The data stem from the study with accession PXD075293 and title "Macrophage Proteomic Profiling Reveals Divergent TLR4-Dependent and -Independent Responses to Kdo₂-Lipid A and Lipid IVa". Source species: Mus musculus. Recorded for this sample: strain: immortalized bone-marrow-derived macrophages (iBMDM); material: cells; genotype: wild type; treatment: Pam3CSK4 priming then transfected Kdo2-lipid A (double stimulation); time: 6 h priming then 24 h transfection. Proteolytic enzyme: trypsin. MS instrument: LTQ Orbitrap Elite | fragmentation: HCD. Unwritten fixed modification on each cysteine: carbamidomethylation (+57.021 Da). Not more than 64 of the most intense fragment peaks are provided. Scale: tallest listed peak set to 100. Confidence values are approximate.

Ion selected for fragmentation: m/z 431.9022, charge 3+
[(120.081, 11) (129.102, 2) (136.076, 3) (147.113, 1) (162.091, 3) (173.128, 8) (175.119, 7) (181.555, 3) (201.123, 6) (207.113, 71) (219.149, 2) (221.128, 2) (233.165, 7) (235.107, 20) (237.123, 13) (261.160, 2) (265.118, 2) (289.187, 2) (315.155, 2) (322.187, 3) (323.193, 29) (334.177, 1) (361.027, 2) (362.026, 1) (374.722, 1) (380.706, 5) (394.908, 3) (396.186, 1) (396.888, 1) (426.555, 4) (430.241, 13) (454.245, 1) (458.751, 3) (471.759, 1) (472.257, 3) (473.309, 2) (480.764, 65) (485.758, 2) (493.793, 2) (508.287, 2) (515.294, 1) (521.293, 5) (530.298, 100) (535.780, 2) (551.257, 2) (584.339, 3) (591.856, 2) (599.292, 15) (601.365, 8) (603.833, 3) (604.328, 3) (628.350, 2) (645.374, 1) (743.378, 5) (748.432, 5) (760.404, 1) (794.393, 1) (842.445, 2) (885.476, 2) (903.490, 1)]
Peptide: SFVTVDSNLRR (confident, 99%)
Calculated monoisotopic mass: 1292.6837 Da
Share of listed intensity explained: 75%
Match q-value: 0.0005
Source protein: Alpha-2-macroglobulin (A2M, Q7SIH1)
Residues: 351-361
Measured neutral mass: 1292.685 Da
Cleavage: one end was not made by the enzyme
Residues the ladder does not order: S7-R10
Peak labels: 120.081 = immonium F, 173.128 = VT-CO internal, 175.119 = y1, 201.123 = VT internal, 207.113 = a2, 235.107 = b2, 323.193 = y5++, 334.177 = b3, 380.706 = y6++, 430.241 = y7++, 471.759 = y8-H2O++, 480.764 = y8++, 521.293 = y9-H2O++, 530.298 = y9++, 603.833 = y10++, 628.350 = y5-NH3, 645.374 = y5, 743.378 = y6-NH3, 760.404 = y6, 842.445 = y7-NH3